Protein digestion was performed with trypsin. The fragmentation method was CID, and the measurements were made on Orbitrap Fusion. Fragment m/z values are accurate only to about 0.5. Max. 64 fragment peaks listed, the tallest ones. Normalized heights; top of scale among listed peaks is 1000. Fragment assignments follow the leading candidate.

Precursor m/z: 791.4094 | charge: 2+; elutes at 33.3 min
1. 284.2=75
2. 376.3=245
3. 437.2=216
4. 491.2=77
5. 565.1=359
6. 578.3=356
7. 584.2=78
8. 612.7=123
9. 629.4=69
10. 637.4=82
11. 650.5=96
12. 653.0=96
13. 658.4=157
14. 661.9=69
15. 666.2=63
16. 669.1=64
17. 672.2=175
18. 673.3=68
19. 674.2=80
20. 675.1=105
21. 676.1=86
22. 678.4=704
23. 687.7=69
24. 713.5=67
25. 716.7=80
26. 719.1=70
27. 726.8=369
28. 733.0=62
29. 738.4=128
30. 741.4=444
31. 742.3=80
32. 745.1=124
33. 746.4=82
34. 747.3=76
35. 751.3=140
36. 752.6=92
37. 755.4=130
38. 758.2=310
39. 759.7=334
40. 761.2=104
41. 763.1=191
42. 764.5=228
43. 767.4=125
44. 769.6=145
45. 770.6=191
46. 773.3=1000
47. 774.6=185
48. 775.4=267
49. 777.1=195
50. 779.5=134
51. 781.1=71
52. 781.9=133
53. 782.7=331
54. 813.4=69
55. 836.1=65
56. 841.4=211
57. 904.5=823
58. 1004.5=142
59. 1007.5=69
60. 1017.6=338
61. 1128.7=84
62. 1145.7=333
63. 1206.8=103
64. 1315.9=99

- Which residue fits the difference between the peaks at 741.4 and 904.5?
  gap=163.1; residue=tyrosine (Y); residue mass=163.1

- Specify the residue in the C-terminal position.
  Lysine (K)

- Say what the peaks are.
  376.3: y1+, 437.2: b3+, 491.2: y2+, 565.1: b4+, 578.3: y3+, 658.4: y8++, 678.4: b5+, 726.8: y9++, 741.4: y4+, 742.3: y4+ iso1, 782.7: precursor-H2O++, 813.4: a6+, 841.4: b6+, 904.5: y5+, 1004.5: b7+, 1017.6: y6+, 1128.7: y7-NH3+, 1145.7: y7+

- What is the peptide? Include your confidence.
  #1 (ac)-SHK(ac)QIYYSDK(tmt), probability 0.99

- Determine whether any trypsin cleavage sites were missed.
  No.